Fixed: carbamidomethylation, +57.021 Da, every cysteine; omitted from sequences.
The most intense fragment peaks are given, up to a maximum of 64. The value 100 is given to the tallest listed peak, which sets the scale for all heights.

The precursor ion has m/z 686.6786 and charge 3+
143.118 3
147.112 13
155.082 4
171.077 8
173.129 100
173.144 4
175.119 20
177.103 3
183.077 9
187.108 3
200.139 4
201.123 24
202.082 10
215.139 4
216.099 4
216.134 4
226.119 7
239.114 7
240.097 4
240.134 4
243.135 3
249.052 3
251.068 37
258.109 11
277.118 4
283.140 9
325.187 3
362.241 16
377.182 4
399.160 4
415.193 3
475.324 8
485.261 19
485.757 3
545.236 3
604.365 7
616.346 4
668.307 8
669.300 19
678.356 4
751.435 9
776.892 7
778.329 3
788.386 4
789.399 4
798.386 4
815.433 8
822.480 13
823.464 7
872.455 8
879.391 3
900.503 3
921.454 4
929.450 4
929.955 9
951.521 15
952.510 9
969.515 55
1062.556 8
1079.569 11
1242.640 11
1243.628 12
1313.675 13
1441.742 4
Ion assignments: 147.11 (y1 +K); 362.24 (y3 +SK); 475.32 (y4 +I); 604.37 (y5 +E); 751.44 (y6 +F); 822.48 (y7 +A); 951.52 (y8 +E); 1079.57 (y9 +Q); 1242.64 (y10 +Y); 1313.68 (y11 +A); 1441.74 (y12 +Q); 929.45 (y16^2); 201.12 (b2 +TV); 1062.56 (y9-NH3); 776.89 (y13-NH3^2); 798.39 (b8-H2O); 173.13 (a2); 187.11 (int(VS)); 202.08 (int(SN)); 215.14 (int(EI-CO)); 216.10 (int(SQ)); 216.13 (int(SK)); 240.10 (int(QE-H2O)); 243.14 (int(EI)); 258.11 (int(QE)); 277.12 (int(FE)); 415.19 (int(SQQA)); 929.96 (y16^2 13C)
Potential peptides:
1. TVSNSQQAYQEAFEISKK | near certain
Modified residues: none
Calculated mass: 2057.0065 Da
Error: +3.6 ppm
Intensity explained: 51%
Measured neutral mass: 2057.014 Da
Order taken from the database: T1-V2, S3-Q6, S16-K17

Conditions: The sample was taken from Homo sapiens. Precursor fragmentation: HCD.